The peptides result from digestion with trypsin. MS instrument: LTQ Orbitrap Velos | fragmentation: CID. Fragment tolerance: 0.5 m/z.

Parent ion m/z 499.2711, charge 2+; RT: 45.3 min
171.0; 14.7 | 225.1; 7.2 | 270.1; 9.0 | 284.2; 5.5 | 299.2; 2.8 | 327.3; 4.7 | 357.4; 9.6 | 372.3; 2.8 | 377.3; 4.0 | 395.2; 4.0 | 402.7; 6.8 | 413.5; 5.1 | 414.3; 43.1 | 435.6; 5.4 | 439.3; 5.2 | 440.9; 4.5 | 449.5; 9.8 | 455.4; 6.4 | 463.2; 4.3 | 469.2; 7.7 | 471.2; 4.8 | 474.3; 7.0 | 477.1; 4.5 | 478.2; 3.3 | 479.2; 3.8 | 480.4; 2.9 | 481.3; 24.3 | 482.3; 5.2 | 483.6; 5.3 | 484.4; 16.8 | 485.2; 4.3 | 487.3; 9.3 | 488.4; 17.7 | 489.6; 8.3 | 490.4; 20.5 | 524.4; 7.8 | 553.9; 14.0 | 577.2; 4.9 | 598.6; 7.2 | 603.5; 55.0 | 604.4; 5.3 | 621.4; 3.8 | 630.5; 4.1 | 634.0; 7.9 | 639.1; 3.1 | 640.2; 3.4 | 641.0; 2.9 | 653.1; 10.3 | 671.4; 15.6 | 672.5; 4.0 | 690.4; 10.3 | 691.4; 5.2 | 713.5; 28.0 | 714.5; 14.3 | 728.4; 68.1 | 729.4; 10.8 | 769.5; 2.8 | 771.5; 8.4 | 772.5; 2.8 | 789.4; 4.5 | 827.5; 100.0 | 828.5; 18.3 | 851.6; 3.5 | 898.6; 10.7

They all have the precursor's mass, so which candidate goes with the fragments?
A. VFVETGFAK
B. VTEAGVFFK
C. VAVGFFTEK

Option C: VAVGFFTEK. For the b and y ions, the match counts are 3 for A, 5 for B and 14 for C.

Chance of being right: 99%
Matched peaks:
mz,ion
171.0,b2
270.1,b3
327.3,b4
377.3,y3
414.3,y7++
474.3,b5
490.4,p-H2O++
524.4,y4
621.4,b6
671.4,y5
672.5,y5 13C
728.4,y6
729.4,y6 13C
827.5,y7
828.5,y7 13C
851.6,b8
898.6,y8